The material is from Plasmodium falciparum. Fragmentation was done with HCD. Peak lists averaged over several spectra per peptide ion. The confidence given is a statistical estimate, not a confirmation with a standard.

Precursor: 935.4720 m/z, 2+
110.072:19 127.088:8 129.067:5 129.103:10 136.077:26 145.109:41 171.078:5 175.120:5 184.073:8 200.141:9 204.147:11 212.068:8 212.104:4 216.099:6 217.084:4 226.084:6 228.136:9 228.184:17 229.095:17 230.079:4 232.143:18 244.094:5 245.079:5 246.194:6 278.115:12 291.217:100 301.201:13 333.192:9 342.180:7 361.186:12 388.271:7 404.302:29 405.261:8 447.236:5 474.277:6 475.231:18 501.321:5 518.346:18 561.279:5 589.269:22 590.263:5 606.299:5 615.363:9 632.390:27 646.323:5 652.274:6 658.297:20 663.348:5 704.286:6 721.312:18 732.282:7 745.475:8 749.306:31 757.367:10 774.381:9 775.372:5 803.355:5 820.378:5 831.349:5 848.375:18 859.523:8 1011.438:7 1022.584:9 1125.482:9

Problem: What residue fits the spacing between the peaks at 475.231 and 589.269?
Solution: Delta = 114.038; match: asparagine (N) (residue mass 114.043).

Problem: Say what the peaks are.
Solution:
| m/z | ion |
|---|---|
| 136.077 | immonium Y |
| 145.109 | whole tag |
| 200.141 | int. NI-CO |
| 204.147 | a1 |
| 216.099 | int. EN-CO |
| 226.084 | int. EN-H2O |
| 228.136 | int. NI |
| 229.095 | int. NN |
| 232.143 | b1 |
| 244.094 | int. EN |
| 278.115 | int. YN |
| 291.217 | y1 |
| 333.192 | a2 |
| 342.180 | int. NIN |
| 361.186 | b2 |
| 404.302 | y2 |
| 447.236 | a3 |
| 475.231 | b3 |
| 501.321 | y3-NH3 |
| 518.346 | y3 |
| 561.279 | a4 |
| 589.269 | b4 |
| 590.263 | b4 iso1 |
| 615.363 | y4-NH3 |
| 632.390 | y4 |
| 721.312 | a5 |
| 732.282 | b5-NH3 |
| 745.475 | y5 |
| 749.306 | b5 |
| 820.378 | a6 |
| 831.349 | b6-NH3 |
| 848.375 | b6 |
| 859.523 | y6 |
| 1011.438 | b7 |
| 1022.584 | y7 |
| 1125.482 | b8 |

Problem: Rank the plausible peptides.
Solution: (itraq4)-SENNC(cam)VYNINNIK(itraq4) [very high]

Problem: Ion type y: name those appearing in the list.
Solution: y1, y2, y3, y4, y5, y6 and y7.

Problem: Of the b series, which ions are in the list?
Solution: b1, b2, b3, b4, b5, b6, b7 and b8.

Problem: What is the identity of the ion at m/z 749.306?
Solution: At m/z 749.306 the ion is b5, which denotes the first 5 residues (SENNC), charge 1+.